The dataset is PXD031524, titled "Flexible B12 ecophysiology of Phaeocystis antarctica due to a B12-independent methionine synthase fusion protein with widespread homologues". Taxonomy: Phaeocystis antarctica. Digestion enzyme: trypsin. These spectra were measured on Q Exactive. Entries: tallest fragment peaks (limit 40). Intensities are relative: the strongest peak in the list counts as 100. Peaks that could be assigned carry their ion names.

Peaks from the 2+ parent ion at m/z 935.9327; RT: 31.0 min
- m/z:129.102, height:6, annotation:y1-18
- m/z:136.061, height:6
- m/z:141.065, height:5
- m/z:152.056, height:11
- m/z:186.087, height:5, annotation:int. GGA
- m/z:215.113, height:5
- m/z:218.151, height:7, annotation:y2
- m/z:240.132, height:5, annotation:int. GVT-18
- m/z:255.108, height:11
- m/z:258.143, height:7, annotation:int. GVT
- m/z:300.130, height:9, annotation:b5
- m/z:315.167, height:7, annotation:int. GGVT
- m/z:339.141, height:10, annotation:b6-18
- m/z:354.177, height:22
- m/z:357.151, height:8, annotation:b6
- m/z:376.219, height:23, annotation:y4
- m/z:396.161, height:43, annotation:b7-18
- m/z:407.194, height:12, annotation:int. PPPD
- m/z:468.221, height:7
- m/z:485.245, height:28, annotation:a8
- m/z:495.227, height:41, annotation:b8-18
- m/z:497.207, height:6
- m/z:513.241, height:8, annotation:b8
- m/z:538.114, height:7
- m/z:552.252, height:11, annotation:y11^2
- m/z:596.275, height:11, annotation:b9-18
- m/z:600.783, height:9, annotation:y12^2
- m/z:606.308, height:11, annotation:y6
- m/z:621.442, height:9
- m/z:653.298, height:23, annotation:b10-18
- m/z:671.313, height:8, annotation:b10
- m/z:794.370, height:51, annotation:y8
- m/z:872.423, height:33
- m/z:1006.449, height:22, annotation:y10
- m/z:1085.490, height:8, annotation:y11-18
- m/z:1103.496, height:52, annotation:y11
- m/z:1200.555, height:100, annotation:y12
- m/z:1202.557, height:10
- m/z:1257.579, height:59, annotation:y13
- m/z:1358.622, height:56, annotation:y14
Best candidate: GGGGAGGVTGPPPDGMTEGTAK, probability 99%
PTMs: none
Backbone bonds with an ion: 11 of 21
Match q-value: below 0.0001
Source protein: CSD domain-containing protein (PANT1444_LOCUS2138, A0A7S0E1C4)
Protein positions: 40-61
Residues whose order the peaks leave open: G1-A5, G7-V8, P13-D14, G15-M16, T17-E18, G19-T20, A21-K22